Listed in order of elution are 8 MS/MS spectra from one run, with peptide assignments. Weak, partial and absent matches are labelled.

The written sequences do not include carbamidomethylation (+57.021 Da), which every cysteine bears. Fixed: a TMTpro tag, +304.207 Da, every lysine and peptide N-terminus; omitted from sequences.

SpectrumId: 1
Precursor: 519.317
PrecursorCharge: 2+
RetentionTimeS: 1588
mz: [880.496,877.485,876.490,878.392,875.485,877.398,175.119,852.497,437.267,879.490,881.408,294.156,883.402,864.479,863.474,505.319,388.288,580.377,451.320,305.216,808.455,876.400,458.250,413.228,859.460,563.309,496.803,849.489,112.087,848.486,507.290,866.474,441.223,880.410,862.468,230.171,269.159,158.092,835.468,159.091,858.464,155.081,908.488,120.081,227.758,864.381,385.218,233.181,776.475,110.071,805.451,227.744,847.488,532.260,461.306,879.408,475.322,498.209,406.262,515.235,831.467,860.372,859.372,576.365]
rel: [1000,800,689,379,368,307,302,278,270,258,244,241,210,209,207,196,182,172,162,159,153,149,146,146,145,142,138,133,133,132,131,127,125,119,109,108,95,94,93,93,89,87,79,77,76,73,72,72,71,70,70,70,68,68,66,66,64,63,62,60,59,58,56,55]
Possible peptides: no confident match

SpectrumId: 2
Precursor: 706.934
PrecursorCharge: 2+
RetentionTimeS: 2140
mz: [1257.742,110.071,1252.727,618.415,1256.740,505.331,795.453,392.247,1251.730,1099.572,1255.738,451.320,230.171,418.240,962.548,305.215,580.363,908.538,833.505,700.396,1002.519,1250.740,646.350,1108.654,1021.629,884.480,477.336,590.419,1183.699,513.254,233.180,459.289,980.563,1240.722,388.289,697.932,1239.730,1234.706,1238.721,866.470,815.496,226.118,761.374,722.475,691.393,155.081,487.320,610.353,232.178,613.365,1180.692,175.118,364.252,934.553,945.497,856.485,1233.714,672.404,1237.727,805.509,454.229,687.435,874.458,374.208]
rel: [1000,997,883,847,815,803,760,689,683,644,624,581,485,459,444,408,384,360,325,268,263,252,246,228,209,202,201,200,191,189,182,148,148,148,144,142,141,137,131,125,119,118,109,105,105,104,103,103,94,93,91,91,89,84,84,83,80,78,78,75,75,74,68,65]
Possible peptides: {"SLLSQEK": 0.65, "something else": 0.35}
Marked peaks: y1 +K at 451.32 | y2 +E at 580.36 | y4 +SQ at 795.45 | y5 +L at 908.54 | y6 +L at 1021.63 | b1 +S at 392.25 | b2 +L at 505.33 | b3 +L at 618.42 | b5 +SQ at 833.51 | b6 +E at 962.55 | y3-NH3 at 691.39 | b2-H2O at 487.32 | b4-H2O at 687.44 | b5-H2O at 815.50 | a1 at 364.25 | a2 at 477.34 | a3 at 590.42 | a5 at 805.51 | a6 at 934.55 | prec-H2O++ at 697.93 | tag ion at 305.22

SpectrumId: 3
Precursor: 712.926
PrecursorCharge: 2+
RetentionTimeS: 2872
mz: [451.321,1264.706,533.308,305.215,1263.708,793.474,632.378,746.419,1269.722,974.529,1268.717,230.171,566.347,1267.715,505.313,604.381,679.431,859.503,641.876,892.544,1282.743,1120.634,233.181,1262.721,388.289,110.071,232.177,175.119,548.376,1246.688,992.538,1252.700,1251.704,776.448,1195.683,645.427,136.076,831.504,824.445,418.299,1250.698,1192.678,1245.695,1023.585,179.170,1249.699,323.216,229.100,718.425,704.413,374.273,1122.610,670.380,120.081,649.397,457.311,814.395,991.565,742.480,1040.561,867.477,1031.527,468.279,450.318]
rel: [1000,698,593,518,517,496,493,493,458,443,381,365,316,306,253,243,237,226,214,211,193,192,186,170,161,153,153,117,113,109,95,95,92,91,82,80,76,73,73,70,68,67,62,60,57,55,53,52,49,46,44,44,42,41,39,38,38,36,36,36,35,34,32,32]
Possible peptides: {"PMVNLDK": 0.90}
Molecular formula: C51[13C]14H111N11[15N]4O17S
Marked peaks: y1 +K at 451.32 | y2 +D at 566.35 | y3 +L at 679.43 | y4 +N at 793.47 | y5 +V at 892.54 | y6 +M at 1023.59 | b2 +PM at 533.31 | b3 +V at 632.38 | b4 +N at 746.42 | b5 +L at 859.50 | b6 +D at 974.53 | y4-NH3 at 776.45 | a1 at 374.27 | a2 at 505.31 | a3 at 604.38 | a4 at 718.43 | a5 at 831.50 | prec-NH3++ at 704.41 | tag ion at 305.22

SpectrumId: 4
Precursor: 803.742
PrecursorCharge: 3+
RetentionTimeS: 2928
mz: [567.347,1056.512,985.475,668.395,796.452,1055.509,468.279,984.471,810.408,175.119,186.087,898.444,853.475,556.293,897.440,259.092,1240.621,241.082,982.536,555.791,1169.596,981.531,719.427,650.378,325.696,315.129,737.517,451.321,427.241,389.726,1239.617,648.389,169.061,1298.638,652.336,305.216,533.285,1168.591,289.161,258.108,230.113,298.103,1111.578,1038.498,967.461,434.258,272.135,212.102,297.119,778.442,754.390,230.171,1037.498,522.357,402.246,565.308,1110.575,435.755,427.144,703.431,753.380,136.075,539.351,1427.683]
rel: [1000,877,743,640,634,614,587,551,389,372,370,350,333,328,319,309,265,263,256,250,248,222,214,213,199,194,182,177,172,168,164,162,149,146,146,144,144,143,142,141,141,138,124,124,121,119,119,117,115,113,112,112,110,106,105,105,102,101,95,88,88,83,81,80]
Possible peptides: unidentified

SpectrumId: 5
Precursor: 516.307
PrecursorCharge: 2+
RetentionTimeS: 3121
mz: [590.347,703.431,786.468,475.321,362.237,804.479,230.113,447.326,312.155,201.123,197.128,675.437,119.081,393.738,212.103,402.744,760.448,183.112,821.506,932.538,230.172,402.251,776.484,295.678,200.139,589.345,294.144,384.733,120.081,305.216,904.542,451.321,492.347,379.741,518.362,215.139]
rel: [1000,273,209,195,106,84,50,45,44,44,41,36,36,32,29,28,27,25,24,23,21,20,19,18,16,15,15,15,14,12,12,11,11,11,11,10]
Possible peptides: unknown

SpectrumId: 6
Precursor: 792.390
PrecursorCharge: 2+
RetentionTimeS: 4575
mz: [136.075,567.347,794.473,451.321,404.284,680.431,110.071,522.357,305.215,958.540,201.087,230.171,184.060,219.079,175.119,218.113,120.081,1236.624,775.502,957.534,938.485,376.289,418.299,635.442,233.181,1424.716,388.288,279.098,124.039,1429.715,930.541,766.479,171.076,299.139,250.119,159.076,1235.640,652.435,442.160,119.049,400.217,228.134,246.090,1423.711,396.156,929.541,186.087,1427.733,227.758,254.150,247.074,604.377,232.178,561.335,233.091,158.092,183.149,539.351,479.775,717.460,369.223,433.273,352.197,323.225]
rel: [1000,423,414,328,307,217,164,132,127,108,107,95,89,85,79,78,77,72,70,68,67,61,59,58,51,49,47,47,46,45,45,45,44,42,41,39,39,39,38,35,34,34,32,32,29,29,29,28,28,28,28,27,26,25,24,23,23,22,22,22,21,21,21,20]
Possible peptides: none found

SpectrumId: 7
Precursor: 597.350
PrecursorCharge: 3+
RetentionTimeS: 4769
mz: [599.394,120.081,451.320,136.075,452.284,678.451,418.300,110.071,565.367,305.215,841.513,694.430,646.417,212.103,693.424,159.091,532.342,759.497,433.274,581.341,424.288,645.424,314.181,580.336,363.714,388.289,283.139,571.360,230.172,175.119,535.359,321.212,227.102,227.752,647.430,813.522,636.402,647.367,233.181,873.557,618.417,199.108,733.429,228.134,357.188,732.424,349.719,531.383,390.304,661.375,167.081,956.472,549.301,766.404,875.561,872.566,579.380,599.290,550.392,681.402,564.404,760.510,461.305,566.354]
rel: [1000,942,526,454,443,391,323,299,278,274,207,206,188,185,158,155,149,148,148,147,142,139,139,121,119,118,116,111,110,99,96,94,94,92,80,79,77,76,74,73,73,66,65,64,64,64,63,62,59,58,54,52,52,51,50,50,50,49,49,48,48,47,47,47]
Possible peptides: no reliable match

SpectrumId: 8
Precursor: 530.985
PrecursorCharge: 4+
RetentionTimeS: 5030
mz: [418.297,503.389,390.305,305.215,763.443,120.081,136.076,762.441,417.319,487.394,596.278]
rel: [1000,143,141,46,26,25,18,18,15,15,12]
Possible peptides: no confident match

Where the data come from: Taxonomy: Homo sapiens. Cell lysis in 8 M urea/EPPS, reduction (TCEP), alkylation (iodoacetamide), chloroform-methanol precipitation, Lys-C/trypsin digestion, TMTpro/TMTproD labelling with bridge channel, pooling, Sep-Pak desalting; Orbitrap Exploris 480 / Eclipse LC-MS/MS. Proteolytic enzyme: trypsin. Fragmentation used: HCD.